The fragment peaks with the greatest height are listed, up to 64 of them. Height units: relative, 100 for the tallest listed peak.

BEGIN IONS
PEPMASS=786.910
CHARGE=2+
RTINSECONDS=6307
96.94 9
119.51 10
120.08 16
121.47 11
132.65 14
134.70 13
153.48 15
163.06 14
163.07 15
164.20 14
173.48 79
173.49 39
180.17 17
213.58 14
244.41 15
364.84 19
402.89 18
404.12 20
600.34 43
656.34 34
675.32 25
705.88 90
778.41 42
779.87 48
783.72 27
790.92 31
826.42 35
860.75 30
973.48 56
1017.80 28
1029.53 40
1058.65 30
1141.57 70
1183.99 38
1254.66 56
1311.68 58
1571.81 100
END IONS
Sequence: MLLDAGPQFPAIGVGS
Est. probability: 0.90
Runners-up: none found
Modified residues: none
Intensity explained: 35%
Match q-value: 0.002
From protein: Zinc finger protein ZIC 2 (ZIC2, O95409)
Residues the ladder does not order: M1-A5, G6-Q8, P10-A11, G15-S16
Annotation: b(11) at 1141.57, b(13) at 1311.68, b(12) at 1254.66, b(9) at 973.48, y(7) at 600.34, p-NH3++ at 778.41, y(11) at 1029.53, b(8) at 826.42, immonium F at 120.08, y(2) at 163.07

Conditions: The sample comes from Homo sapiens. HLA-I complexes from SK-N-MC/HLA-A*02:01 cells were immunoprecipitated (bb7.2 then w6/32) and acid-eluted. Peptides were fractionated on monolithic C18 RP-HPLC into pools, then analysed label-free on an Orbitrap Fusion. Sample details: run type: fraction series; strain: SK-N-MC expressing HLA-A*02:01; material: cells; health: Ewing sarcoma; treatment: untreated; extract: HLA class I peptides (bb7.2 immunoprecipitation); fraction: 2. No digest: the peptides were measured without adding a protease. Measurements were performed with Orbitrap Fusion as the instrument.